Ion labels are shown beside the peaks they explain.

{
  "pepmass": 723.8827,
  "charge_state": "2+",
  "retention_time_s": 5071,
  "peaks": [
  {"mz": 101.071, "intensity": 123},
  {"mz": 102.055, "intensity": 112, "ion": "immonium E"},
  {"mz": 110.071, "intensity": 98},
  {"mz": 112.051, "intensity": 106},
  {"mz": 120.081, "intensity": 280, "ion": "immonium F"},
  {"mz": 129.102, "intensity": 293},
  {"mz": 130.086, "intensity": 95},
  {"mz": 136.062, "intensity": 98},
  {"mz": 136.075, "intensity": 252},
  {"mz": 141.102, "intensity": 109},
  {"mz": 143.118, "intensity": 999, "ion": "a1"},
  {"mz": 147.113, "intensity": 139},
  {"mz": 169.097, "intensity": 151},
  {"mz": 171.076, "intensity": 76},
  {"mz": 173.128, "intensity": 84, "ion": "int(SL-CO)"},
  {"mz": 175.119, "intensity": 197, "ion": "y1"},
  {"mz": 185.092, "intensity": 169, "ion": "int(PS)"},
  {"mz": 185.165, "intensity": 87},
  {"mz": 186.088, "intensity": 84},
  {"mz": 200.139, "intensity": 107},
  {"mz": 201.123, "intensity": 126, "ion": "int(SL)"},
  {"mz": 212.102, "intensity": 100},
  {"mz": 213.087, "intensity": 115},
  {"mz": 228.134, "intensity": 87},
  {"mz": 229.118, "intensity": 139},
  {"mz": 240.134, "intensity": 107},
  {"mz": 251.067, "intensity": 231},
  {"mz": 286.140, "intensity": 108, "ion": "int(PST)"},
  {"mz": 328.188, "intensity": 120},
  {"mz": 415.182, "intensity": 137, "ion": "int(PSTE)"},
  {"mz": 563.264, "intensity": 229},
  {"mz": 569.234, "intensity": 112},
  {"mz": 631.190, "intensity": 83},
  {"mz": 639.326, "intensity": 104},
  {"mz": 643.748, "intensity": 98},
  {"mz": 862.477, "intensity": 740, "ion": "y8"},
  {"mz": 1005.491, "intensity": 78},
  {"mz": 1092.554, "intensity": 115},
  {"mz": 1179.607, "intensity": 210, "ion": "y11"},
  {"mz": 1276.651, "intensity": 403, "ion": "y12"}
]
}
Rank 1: (+57.02)-IPSTEPGSLFVSR
ID confidence: low, 40%
Lower-ranked matches: none of these (low, 60%)
Precursor neutral mass: 1445.751 Da

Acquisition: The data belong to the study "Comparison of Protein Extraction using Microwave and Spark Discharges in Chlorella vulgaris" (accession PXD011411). Sample source (organism): Chlorella vulgaris. Sample conditions: material: whole cells; treatment: spark discharge; extract: pellet; time: directly processed. Digest: trypsin. Acquired on Q Exactive with HCD.